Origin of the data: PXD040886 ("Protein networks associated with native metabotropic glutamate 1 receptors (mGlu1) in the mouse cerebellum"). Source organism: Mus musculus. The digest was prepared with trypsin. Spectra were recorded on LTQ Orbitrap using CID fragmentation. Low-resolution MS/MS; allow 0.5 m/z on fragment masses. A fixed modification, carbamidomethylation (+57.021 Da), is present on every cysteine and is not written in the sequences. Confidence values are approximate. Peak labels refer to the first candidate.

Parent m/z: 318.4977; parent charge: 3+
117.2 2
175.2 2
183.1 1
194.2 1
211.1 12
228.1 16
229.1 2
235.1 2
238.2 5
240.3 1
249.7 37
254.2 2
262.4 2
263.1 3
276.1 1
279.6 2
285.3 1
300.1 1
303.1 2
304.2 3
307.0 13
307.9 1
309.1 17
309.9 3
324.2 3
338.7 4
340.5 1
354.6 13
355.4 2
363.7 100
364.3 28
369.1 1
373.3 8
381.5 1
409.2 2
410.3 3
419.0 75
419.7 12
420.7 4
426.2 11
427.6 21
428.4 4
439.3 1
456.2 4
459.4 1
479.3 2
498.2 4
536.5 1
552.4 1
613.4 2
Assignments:
mz,ion
175.2,y1
211.1,b2-NH3
228.1,b2
249.7,y4++
304.2,y2
307.0,y5++
324.2,b3-NH3
354.6,y6-H2O++
363.7,y6++
427.6,y7++
456.2,b4
498.2,y4
613.4,y5
Candidate: VQLDGHER
Certainty: very strong
Next best: none
Formula: C39H64N14O14
Calculated monoisotopic mass: 952.4726 Da
Mass error: -1.4 ppm
Intensity explained: 52%
Bond coverage: 6 of 7
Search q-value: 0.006
Stretches of unproven order: G5-H6